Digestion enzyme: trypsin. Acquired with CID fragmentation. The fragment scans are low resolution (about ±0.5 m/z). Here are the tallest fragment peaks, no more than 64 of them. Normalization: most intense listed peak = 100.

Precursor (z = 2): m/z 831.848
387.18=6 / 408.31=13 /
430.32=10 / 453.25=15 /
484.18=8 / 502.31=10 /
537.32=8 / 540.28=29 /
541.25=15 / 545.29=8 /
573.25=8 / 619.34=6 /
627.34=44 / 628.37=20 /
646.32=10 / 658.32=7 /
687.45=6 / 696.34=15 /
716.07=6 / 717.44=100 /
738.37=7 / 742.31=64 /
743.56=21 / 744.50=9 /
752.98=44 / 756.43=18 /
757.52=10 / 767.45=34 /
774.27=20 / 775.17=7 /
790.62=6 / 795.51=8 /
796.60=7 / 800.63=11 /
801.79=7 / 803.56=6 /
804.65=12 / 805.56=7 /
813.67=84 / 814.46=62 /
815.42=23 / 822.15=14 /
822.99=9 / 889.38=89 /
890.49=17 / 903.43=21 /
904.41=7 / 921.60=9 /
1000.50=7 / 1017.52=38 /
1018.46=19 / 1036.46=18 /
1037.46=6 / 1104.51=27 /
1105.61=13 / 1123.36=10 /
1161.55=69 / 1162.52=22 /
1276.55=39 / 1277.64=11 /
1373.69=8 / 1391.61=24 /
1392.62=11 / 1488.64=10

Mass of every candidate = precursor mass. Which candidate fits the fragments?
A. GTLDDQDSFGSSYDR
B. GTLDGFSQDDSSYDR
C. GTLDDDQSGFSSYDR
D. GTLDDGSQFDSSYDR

Candidate D. Matches among the b and y ions: 15 for A, 15 for B, 17 for C and 22 for D.

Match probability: 99%
Explained peaks:
- 889.38: y7
- 1161.55: y10
- 742.31: y6
- 752.98: y13^2
- 627.34: y5
- 1276.55: y11
- 1017.52: y8
- 540.28: y4
- 1104.51: y9
- 1391.61: y12
- 1162.52: y10+i
- 903.43: b9-H2O
- 628.37: y5+i
- 774.27: b8
- 1036.46: b10
- 756.43: b8-H2O
- 890.49: y7+i
- 696.34: y12^2
- 453.25: y3
- 1105.61: y9+i
- 1277.64: y11+i
- 1392.62: y12+i
- 646.32: b7
- 502.31: b5
- 757.52: b8-H2O+i
- 1488.64: b14
- 1123.36: b11
- 484.18: b5-H2O
- 1000.50: y8-NH3
- 775.17: b8+i
- 803.56: y14^2
- 387.18: b4
- 1037.46: b10+i